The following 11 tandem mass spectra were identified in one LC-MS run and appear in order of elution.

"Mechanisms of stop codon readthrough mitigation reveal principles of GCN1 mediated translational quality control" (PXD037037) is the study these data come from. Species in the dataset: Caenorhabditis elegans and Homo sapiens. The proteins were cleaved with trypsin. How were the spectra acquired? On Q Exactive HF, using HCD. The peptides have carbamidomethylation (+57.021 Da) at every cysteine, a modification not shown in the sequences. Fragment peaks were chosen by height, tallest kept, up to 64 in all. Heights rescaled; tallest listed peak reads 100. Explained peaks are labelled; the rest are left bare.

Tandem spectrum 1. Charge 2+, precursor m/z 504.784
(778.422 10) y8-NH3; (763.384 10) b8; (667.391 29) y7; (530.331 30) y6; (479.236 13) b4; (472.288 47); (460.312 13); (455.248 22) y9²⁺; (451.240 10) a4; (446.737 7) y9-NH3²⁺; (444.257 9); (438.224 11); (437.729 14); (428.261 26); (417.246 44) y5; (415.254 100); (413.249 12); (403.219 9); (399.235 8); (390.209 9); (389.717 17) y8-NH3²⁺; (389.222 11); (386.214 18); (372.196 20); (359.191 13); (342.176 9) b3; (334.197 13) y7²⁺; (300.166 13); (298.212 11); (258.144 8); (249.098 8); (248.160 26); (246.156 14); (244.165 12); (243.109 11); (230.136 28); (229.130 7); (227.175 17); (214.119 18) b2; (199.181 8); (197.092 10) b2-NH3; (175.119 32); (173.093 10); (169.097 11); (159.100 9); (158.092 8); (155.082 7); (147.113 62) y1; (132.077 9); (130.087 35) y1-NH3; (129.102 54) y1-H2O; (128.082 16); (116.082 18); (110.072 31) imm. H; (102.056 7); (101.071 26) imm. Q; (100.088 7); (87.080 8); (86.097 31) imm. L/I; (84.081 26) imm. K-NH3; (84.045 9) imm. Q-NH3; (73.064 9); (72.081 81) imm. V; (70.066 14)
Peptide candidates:
* VNQHIGGGVK, probability 99%

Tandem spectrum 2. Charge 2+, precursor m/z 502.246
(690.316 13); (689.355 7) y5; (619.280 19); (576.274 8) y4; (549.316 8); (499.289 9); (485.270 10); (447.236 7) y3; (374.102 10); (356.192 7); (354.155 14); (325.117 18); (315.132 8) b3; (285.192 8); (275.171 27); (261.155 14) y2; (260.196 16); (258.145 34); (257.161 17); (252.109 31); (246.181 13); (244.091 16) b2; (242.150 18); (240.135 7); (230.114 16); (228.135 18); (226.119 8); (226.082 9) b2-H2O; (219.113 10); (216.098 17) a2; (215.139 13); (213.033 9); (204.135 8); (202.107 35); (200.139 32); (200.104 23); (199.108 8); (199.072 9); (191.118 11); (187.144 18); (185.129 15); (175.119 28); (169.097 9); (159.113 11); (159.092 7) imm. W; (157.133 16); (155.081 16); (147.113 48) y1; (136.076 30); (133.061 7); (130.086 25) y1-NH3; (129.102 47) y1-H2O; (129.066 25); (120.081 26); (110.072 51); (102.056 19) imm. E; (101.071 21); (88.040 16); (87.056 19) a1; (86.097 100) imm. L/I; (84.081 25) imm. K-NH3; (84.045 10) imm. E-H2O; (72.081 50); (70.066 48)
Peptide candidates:
* NEAIEWNK, probability 99%

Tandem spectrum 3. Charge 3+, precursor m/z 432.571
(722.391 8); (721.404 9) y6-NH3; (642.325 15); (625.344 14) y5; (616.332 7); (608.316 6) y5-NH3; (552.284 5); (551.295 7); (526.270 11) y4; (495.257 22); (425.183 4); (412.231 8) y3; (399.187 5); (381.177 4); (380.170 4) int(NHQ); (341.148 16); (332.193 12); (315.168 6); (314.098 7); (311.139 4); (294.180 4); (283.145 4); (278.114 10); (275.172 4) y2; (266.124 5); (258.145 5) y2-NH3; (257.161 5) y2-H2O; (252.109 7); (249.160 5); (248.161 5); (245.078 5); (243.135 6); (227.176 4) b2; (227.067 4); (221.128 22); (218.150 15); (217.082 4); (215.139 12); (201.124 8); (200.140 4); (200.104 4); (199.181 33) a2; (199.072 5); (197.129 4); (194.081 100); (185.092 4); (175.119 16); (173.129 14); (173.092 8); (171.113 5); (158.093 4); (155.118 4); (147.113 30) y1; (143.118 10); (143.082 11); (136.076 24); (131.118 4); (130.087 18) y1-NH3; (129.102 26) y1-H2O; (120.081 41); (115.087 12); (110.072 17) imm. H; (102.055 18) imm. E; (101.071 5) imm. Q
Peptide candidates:
* LIEDSIVNHQK, probability 99%

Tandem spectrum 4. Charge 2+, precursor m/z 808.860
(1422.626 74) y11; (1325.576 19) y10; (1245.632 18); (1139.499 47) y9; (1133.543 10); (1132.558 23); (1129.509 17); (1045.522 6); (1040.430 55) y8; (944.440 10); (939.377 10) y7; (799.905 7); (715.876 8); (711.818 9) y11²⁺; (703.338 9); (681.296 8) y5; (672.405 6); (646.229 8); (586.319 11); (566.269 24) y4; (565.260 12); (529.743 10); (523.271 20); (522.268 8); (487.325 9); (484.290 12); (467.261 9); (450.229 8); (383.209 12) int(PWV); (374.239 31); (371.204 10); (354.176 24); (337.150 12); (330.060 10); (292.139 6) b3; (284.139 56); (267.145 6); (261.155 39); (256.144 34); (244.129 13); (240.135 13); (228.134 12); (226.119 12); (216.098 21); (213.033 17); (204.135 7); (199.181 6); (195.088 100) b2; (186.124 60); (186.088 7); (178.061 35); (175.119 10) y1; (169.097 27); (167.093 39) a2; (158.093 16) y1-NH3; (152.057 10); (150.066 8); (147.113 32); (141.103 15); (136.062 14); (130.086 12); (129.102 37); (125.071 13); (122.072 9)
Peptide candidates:
* GHPWVTEEDYNNR, probability 99%

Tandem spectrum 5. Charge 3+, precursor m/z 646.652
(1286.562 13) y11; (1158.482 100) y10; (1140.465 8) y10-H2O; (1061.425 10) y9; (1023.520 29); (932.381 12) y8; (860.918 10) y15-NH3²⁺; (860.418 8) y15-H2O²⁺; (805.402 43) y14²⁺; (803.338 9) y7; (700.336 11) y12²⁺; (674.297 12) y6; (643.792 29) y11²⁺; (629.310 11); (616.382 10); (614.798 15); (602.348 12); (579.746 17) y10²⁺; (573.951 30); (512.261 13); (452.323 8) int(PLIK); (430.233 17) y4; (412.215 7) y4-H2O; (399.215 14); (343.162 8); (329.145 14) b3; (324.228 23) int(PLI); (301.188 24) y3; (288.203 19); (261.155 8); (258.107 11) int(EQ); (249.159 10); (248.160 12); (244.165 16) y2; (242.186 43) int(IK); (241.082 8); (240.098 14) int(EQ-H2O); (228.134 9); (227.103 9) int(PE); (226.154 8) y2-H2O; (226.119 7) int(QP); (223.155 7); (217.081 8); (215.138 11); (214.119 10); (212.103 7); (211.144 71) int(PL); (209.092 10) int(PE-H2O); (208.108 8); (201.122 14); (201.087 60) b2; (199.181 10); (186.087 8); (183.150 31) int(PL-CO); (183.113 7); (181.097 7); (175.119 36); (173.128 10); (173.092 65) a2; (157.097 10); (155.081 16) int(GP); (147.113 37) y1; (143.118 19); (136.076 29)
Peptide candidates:
* AEQPLIKPEEEEDEGPK, probability 99%

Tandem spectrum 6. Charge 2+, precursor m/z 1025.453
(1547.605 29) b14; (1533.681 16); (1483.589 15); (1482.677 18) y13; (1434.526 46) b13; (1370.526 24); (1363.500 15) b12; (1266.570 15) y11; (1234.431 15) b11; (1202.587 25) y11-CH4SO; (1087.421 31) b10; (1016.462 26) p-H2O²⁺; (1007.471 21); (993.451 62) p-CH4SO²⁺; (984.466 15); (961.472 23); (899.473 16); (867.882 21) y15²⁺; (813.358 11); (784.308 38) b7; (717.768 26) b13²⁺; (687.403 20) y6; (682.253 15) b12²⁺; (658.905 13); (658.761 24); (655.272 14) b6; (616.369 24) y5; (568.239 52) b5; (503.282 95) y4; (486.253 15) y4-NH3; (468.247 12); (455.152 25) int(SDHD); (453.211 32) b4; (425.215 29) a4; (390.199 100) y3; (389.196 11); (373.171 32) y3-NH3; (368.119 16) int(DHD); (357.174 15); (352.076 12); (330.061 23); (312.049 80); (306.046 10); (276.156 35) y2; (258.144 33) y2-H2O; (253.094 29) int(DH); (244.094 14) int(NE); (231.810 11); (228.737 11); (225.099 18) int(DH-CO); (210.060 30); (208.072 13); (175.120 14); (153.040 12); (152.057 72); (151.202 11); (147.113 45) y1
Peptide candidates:
* LSDHDSESTDM(ox)EAILNEK, probability 99%

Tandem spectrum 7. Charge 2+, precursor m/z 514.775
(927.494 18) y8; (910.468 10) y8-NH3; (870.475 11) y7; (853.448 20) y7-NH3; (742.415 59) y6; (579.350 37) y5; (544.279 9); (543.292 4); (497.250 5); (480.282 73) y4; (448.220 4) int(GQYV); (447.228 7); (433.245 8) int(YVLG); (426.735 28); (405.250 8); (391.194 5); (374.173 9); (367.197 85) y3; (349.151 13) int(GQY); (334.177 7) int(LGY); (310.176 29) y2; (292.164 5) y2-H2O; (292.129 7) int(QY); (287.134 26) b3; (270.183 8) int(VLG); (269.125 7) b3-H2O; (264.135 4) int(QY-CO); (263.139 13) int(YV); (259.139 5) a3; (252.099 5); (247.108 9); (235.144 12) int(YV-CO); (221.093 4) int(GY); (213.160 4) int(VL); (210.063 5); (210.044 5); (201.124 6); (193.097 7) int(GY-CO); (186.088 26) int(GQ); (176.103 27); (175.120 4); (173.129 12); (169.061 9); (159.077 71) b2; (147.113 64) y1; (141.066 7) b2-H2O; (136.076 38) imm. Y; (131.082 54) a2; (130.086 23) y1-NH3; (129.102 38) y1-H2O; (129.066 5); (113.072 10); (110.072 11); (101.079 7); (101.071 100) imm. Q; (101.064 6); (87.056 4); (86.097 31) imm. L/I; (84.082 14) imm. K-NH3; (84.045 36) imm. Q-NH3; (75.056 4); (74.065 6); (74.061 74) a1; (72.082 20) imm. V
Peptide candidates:
* TGQYVLGYK, probability 99%

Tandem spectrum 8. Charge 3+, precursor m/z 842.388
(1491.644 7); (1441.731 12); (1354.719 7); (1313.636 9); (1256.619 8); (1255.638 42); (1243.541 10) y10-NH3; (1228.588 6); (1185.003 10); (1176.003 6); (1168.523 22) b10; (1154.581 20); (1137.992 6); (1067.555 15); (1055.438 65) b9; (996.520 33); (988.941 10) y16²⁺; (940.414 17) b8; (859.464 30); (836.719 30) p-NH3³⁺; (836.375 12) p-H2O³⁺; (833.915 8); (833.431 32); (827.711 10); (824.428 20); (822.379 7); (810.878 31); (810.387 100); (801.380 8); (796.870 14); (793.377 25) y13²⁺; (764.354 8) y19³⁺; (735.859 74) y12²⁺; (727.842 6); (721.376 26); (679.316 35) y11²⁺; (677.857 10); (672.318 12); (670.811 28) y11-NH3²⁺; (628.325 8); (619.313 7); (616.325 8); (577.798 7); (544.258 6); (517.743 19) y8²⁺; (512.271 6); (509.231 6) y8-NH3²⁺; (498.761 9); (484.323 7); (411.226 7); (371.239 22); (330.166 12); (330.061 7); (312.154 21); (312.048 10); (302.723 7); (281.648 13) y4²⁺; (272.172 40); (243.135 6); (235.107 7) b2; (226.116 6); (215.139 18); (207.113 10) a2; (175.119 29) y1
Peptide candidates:
* AYTGREFDDLPPEQQSEACRR, probability 90%
Further peaks fit a co-eluting peptide: EISVTSAHSNSSLPVR (2+), giving b2 243.135, b3 330.166, y3 371.239, y4 484.323, y8 859.464, y9 996.520, y10 1067.555, y12 1255.638, b13 1313.636, y14 1441.731

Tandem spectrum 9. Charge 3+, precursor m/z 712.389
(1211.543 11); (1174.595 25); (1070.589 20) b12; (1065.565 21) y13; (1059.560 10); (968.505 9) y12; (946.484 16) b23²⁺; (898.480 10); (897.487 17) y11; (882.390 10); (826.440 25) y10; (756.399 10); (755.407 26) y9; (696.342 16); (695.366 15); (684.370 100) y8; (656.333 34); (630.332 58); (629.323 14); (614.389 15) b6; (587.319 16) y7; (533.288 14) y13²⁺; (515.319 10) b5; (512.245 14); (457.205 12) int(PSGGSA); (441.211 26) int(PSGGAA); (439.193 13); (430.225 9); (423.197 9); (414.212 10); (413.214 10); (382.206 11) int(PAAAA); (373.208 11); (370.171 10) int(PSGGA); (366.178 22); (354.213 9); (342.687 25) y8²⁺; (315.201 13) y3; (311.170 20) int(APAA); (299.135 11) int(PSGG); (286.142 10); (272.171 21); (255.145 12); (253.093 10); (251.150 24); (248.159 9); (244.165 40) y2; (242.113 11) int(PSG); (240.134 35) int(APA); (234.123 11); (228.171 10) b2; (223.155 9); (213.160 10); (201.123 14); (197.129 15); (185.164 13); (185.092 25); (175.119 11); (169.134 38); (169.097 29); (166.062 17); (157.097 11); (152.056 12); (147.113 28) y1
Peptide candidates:
* VKLSSVPSGGSAPAAAAPSGGAAPK, probability 99%

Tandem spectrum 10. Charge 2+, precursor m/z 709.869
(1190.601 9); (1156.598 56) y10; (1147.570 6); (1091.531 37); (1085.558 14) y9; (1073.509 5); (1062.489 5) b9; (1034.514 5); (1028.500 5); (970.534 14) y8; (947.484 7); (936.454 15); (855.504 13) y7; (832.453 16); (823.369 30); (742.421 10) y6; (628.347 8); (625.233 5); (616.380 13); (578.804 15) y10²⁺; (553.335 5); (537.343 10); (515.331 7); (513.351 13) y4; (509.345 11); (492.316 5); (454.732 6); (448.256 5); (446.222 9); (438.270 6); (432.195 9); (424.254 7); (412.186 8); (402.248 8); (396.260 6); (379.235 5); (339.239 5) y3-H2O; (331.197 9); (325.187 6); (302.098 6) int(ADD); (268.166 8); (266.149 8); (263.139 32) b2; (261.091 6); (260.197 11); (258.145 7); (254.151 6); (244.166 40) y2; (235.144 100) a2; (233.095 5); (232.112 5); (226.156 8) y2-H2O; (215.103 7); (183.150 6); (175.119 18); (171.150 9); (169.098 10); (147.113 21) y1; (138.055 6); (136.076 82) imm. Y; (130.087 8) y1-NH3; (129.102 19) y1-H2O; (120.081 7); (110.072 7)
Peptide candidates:
* YVADDLNDRLPK, probability 99%

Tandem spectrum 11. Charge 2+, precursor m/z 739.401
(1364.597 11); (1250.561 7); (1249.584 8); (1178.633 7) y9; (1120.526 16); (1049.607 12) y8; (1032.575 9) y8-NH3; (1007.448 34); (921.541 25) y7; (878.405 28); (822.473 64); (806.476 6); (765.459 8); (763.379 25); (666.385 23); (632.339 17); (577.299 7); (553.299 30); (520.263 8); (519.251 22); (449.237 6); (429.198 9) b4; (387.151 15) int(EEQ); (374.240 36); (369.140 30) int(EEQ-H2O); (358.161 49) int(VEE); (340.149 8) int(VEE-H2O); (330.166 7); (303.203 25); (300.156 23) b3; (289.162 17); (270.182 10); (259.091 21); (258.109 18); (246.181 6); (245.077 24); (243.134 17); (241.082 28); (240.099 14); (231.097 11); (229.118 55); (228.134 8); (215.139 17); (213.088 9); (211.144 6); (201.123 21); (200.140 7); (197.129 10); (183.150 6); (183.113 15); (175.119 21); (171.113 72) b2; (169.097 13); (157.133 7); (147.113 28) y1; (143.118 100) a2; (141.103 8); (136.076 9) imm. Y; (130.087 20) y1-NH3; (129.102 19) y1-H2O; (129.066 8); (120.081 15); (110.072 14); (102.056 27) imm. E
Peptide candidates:
* AVEEQIEYLQKK, probability 90%